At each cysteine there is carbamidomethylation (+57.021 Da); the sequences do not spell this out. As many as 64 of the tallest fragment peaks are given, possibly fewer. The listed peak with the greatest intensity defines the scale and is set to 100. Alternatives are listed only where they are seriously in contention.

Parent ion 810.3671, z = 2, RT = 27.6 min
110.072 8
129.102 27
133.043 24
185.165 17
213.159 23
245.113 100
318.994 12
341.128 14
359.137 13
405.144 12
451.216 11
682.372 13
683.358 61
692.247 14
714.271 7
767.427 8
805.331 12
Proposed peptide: IVIKECGGCPTCPE
Assignment confidence: 60%
Next best: none close
Observed mass: 1618.720 Da
Annotated peaks: y2 = 245.11, imm. C(cam) = 133.04, b2 = 213.16, a2 = 185.17, internal-CPT-H2O = 341.13, internal-CPT = 359.14, y3 = 405.14

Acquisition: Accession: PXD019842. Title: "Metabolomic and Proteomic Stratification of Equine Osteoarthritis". The sample derives from Equus caballus. Sample conditions: material: synovial fluid; extract: native (no depletion). Protein cleavage by trypsin. The mass spectrometer was Q Exactive.